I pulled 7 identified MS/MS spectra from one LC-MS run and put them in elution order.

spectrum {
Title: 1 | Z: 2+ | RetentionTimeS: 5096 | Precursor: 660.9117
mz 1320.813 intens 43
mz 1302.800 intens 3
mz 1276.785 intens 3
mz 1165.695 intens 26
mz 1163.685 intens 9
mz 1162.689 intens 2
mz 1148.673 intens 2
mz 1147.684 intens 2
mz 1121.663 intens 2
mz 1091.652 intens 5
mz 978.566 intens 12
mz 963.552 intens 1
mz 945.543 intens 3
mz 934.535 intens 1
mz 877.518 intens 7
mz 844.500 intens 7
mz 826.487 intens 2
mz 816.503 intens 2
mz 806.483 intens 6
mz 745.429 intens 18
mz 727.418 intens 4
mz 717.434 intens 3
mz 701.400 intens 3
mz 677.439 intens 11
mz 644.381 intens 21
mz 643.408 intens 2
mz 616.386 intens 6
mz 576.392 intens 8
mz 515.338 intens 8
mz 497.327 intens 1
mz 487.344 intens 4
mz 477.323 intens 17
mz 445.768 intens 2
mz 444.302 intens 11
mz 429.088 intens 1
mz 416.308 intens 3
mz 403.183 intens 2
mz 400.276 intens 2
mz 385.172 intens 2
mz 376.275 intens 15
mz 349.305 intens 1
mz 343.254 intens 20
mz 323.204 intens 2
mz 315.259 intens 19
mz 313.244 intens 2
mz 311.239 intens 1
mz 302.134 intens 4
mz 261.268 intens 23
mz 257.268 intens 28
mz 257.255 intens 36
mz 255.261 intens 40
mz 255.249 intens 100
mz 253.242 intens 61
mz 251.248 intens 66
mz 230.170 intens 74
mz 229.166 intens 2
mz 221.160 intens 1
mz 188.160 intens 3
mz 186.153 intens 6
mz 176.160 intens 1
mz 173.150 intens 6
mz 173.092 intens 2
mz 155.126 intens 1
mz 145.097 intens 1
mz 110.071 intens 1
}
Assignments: {"376.28": "y1+", "477.32": "y2+", "576.39": "y3+", "677.44": "y4+", "806.48": "y5+", "877.52": "y6+", "978.57": "y7+", "343.25": "b1+", "444.30": "b2+", "515.34": "b3+", "644.38": "b4+", "745.43": "b5+", "844.50": "b6+", "945.54": "b7+", "497.33": "b3-H2O+", "727.42": "b5-H2O+", "826.49": "b6-H2O+", "315.26": "a1+", "416.31": "a2+", "487.34": "a3+", "616.39": "a4+", "717.43": "a5+", "816.50": "a6+", "1320.81": "parent+", "302.13": "internal TAE", "403.18": "internal TAET", "230.17": "intact tag"}
Top candidate: [TMT6plex]-LTAETVTK[TMT6plex] [confident]

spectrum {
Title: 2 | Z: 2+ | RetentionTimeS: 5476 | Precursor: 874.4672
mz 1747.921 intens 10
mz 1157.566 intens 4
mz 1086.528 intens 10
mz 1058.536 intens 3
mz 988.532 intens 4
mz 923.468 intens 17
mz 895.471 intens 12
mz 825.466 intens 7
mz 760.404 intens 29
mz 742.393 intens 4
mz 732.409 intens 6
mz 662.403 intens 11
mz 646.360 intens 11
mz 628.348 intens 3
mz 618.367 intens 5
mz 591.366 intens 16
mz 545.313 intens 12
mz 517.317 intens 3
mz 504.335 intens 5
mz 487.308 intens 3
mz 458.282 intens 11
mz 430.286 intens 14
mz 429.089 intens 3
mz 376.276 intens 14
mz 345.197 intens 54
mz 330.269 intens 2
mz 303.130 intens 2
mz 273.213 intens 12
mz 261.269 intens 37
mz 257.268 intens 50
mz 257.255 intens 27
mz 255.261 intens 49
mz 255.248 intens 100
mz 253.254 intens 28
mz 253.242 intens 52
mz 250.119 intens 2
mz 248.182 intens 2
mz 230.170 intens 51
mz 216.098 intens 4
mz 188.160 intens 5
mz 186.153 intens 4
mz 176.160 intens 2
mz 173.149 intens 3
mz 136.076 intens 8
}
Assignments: {"376.28": "y1+", "504.34": "y2+", "591.37": "y3+", "662.40": "y4+", "825.47": "y5+", "988.53": "y6+", "345.20": "b1+", "458.28": "b2+", "545.31": "b3+", "646.36": "b4+", "760.40": "b5+", "923.47": "b6+", "1086.53": "b7+", "1157.57": "b8+", "487.31": "y2-NH3+", "628.35": "b4-H2O+", "742.39": "b5-H2O+", "430.29": "a2+", "517.32": "a3+", "618.37": "a4+", "732.41": "a5+", "895.47": "a6+", "1058.54": "a7+", "1747.92": "parent+", "303.13": "internal STN", "136.08": "Imm-Y", "230.17": "intact tag"}
Top candidate: [TMT6plex]-DISTNYYASQK[TMT6plex] [confident]

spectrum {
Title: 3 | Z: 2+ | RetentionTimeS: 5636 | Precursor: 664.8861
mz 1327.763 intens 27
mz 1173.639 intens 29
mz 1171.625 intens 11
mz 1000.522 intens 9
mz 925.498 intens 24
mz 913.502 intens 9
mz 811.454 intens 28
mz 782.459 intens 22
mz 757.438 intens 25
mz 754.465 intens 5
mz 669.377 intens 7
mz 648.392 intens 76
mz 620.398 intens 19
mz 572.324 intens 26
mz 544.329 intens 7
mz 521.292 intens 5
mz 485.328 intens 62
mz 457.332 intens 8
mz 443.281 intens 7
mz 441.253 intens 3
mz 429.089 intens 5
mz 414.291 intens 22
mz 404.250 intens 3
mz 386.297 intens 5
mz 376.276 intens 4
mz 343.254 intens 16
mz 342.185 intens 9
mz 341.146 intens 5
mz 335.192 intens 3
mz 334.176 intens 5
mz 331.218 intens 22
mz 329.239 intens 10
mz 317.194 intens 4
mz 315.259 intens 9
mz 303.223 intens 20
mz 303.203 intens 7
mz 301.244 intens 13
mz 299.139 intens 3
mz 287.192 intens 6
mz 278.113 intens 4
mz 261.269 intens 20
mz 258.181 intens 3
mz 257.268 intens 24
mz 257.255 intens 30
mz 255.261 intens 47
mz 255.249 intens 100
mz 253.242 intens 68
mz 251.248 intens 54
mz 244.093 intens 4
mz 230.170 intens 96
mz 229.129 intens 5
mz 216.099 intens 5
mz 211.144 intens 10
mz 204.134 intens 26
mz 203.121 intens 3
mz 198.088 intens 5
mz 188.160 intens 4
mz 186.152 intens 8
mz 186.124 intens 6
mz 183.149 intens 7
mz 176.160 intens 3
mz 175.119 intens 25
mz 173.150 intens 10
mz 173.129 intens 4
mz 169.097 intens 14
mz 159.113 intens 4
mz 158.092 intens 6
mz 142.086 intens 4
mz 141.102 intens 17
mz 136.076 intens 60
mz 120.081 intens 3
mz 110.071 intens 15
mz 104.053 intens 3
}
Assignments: {"175.12": "y1+", "317.19": "y3+", "757.44": "y7+", "1000.52": "y9+", "329.24": "b1+", "443.28": "b2+", "572.32": "b3+", "669.38": "b4+", "782.46": "b5+", "913.50": "b6+", "158.09": "y1-NH3+", "229.13": "y2-NH3+", "301.24": "a1+", "544.33": "a3+", "754.47": "a5+", "104.05": "Imm-M", "230.17": "intact tag"}
Top candidate: [TMT6plex]-VNEPIMVAAR [fairly confident]

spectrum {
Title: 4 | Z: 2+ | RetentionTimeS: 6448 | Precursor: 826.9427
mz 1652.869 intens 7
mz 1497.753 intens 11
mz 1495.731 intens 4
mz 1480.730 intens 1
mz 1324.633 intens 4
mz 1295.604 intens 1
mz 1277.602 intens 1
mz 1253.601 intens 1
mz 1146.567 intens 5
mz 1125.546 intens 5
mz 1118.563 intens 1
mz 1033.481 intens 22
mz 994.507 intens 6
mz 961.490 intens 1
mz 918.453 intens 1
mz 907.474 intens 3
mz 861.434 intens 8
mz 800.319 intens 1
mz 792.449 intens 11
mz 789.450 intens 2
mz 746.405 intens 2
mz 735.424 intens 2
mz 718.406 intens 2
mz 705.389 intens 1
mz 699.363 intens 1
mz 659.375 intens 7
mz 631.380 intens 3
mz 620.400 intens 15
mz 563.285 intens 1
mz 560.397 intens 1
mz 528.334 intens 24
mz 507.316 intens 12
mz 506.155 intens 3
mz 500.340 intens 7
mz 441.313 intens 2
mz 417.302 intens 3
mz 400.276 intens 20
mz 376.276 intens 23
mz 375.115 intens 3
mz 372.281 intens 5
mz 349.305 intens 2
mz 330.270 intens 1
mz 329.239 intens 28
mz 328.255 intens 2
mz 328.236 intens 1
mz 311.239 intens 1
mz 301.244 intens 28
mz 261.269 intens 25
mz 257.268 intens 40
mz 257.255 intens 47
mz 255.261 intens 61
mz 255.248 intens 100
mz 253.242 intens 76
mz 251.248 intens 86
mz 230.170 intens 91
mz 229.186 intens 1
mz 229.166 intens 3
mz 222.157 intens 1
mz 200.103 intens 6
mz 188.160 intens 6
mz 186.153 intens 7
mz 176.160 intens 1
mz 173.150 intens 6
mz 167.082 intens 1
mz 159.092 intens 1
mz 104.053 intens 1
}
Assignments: {"376.28": "y1+", "507.32": "y2+", "620.40": "y3+", "735.42": "y4+", "792.45": "y5+", "907.47": "y6+", "994.51": "y7+", "1125.55": "y8+", "1253.60": "y9+", "1324.63": "y10+", "329.24": "b1+", "400.28": "b2+", "528.33": "b3+", "659.38": "b4+", "746.41": "b5+", "861.43": "b6+", "918.45": "b7+", "1033.48": "b8+", "1146.57": "b9+", "1277.60": "b10+", "718.41": "y4-NH3+", "301.24": "a1+", "372.28": "a2+", "500.34": "a3+", "631.38": "a4+", "1118.56": "a9+", "1652.87": "parent+", "375.12": "internal SDGD", "104.05": "Imm-M", "230.17": "intact tag"}
Top candidate: [TMT6plex]-VAQMSDGDLMK[TMT6plex] [confident]

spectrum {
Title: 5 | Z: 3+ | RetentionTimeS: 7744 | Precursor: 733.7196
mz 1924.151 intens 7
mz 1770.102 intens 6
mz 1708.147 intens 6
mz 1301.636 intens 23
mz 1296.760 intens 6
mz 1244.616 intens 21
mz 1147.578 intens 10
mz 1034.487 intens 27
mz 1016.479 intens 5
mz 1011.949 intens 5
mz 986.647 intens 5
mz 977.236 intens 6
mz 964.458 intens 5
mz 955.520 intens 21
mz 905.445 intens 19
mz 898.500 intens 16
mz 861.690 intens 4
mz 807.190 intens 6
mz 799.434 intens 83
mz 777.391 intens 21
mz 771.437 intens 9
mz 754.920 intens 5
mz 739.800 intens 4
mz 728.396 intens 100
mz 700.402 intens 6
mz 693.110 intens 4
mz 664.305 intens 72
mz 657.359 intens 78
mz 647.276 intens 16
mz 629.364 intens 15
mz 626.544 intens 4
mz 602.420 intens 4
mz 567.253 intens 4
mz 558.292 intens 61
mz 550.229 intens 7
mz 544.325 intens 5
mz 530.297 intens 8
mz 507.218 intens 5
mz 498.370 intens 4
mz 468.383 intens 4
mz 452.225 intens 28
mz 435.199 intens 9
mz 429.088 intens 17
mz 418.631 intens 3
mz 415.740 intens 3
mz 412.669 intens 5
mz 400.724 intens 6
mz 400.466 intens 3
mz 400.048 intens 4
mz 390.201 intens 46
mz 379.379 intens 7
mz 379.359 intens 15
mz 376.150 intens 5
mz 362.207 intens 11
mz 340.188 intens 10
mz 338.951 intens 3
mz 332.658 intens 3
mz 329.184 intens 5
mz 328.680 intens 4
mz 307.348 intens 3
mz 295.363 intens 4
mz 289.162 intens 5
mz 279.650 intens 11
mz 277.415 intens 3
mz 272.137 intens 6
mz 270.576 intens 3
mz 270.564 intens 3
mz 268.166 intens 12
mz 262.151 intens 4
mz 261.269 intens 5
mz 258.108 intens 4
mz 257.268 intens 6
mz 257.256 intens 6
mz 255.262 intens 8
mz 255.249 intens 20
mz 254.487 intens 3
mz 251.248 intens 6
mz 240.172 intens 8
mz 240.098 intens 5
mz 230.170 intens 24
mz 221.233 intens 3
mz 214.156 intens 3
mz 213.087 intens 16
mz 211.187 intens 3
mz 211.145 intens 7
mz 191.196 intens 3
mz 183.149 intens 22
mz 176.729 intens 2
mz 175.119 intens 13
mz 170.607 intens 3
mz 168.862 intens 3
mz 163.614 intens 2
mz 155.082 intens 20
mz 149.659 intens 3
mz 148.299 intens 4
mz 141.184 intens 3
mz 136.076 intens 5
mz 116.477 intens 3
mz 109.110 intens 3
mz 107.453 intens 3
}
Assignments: {"175.12": "y1+", "289.16": "y2+", "452.23": "y3+", "567.25": "y4+", "664.31": "y5+", "332.66": "y5++", "777.39": "y6+", "905.45": "y7+", "1034.49": "y8+", "1147.58": "y9+", "1244.62": "y10+", "1301.64": "y11+", "390.20": "b1+", "558.29": "b3+", "657.36": "b4+", "728.40": "b5+", "799.43": "b6+", "898.50": "b7+", "955.52": "b8+", "272.14": "y2-NH3+", "435.20": "y3-NH3+", "550.23": "y4-NH3+", "647.28": "y5-NH3+", "1016.48": "y8-H2O+", "362.21": "a1+", "530.30": "a3+", "629.36": "a4+", "700.40": "a5+", "771.44": "a6+", "155.08": "internal GP", "183.15": "internal PI-CO", "211.15": "internal PI", "213.09": "internal PD", "240.10": "internal EQ-H2O", "258.11": "internal EQ", "268.17": "internal PAV", "340.19": "internal PIE", "376.15": "internal PDY", "136.08": "Imm-Y", "230.17": "intact tag"}
Top candidate: [TMT6plex]-C[Carbamidomethyl]PAVAAVGPIEQLPDYNR [confident]

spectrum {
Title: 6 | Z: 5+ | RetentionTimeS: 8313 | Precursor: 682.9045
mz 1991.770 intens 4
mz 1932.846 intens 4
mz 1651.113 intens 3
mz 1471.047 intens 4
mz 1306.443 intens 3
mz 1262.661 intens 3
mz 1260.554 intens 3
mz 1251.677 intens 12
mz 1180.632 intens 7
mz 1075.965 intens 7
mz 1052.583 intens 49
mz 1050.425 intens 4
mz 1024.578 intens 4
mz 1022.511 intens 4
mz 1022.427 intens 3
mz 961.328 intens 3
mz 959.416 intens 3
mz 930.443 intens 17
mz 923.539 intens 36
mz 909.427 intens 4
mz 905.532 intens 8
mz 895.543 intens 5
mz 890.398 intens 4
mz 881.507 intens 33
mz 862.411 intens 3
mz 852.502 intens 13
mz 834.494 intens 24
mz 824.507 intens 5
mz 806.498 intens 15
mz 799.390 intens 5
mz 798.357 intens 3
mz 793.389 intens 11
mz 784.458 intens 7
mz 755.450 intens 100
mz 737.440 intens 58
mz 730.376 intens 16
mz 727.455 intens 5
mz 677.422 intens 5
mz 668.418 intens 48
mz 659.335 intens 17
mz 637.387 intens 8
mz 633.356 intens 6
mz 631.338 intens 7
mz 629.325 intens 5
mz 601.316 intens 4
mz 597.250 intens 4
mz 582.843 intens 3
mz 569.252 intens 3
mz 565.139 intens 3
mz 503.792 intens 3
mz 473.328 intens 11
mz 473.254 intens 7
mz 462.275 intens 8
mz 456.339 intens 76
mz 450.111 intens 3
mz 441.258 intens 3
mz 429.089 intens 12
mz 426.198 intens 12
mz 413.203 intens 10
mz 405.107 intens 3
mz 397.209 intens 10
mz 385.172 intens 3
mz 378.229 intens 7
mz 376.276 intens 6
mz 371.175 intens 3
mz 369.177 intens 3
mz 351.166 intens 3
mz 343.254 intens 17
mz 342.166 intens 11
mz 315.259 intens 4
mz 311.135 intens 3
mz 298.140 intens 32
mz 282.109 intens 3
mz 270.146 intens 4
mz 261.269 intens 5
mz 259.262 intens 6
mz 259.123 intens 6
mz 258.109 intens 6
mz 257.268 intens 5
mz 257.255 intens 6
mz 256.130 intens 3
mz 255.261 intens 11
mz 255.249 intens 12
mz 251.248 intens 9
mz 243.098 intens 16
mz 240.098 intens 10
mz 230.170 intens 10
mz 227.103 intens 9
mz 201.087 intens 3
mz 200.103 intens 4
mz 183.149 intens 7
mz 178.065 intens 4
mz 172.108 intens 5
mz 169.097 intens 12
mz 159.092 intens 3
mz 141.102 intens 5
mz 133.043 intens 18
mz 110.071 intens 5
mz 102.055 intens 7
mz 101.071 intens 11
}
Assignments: {"376.28": "y1+", "473.33": "y2+", "633.36": "y3+", "793.39": "y4+", "930.44": "y5+", "1075.97": "y15++", "473.25": "b3+", "659.34": "b4+", "730.38": "b5+", "890.40": "b6+", "1050.43": "b7+", "1260.55": "b9+", "631.34": "a4+", "862.41": "a6+", "102.06": "Imm-E", "110.07": "Imm-H", "133.04": "Imm-C(cam)", "159.09": "Imm-W", "230.17": "intact tag"}
Top candidate: [TMT6plex]-EGGWAC[Carbamidomethyl]C[Carbamidomethyl]PLPEAVC[Carbamidomethyl]C[Carbamidomethyl]EDFIHC[Carbamidomethyl]C[Carbamidomethyl]PK[TMT6plex] [fairly confident]

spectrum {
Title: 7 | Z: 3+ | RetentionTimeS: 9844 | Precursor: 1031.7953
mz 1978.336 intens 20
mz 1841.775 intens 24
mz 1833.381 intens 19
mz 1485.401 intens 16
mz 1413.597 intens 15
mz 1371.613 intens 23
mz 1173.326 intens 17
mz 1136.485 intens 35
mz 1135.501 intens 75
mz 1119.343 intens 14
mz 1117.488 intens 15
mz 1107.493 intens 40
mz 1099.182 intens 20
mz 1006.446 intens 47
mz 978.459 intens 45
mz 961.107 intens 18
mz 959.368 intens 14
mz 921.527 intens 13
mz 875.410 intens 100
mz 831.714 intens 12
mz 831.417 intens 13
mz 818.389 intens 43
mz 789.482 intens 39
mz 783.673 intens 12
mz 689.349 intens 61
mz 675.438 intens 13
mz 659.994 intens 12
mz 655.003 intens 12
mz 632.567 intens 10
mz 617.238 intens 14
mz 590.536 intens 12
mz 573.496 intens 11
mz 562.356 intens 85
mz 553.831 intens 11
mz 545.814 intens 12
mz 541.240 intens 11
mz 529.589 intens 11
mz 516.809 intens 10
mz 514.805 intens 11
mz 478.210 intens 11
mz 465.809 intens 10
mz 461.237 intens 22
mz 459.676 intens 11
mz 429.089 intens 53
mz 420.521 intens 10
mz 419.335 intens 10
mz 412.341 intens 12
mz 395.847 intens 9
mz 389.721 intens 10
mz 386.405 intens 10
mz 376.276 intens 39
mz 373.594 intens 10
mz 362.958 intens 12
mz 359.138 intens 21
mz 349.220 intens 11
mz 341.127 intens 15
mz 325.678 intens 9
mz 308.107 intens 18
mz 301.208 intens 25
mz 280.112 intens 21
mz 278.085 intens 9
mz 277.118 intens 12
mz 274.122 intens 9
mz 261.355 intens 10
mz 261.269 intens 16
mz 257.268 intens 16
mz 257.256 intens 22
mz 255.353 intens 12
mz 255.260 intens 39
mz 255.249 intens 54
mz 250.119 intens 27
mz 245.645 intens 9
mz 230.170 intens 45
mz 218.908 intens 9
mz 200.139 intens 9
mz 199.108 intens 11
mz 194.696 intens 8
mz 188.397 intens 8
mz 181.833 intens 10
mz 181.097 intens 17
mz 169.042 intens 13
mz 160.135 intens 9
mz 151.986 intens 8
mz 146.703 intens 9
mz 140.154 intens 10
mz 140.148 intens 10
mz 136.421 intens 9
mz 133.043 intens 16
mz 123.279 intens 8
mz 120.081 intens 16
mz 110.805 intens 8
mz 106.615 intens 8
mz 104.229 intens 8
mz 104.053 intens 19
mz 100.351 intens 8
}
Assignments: {"376.28": "y1+", "562.36": "y2+", "675.44": "y3+", "789.48": "y5+", "301.21": "b1+", "461.24": "b2+", "689.35": "b4+", "818.39": "b5+", "875.41": "b6+", "1006.45": "b7+", "1135.50": "b8+", "1117.49": "b8-H2O+", "978.46": "a7+", "341.13": "internal PTC[Carbamidomethyl]-H2O", "359.14": "internal PTC[Carbamidomethyl]", "104.05": "Imm-M", "120.08": "Imm-F", "133.04": "Imm-C(cam)", "230.17": "intact tag"}
Top candidate: [TMT6plex]-AC[Carbamidomethyl]LDEGMEPTC[Carbamidomethyl]FESSDDMGGLWK[TMT6plex] [confident]

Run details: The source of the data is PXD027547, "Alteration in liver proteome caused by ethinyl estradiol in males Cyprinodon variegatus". Organism of origin: Cyprinodon variegatus. Sample conditions: run type: fraction series; material: liver; sex: male; TMT mix: 5 ethinyl estradiol 100 ng/L pools and 5 solvent control (DMSO) pools; time: 7 days exposure. Digested with trypsin. Acquisition instrument: LTQ Orbitrap Elite.